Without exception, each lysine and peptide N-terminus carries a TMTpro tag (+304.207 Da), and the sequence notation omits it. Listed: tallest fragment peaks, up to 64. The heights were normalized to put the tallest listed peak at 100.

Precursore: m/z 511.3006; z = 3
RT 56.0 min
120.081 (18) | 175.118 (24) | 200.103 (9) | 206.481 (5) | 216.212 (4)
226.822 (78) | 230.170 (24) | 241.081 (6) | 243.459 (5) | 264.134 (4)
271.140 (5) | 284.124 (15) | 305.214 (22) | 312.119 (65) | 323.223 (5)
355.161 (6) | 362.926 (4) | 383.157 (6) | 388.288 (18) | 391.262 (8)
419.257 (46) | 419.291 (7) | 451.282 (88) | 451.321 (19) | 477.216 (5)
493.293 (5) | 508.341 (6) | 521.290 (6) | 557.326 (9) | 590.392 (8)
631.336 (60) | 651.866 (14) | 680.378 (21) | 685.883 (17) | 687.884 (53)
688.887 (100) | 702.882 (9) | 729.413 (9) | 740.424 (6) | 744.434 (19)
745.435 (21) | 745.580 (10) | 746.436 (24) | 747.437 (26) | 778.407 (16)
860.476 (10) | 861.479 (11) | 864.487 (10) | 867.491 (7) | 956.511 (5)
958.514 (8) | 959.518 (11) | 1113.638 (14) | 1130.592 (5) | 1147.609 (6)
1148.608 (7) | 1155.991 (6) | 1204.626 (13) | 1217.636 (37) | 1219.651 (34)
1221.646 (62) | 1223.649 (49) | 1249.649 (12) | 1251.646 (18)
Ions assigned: y_1 +R at 175.118, y_4 2+ +FFK at 451.282, y_6 +PD at 1113.638, y_6 2+ at 557.326, b_1 +N at 419.257, b_3 +PD at 631.336, b_4 +F at 778.407, y_2-NH3 at 590.392, a_1 at 391.262, imm(F) at 120.081, intact tag at 305.214
Likeliest peptide: NPDFFKR 80%
Precursor neutral mass: 1530.880 Da

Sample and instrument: The proteins had been digested by trypsin. Source instrument: Orbitrap Fusion Lumos.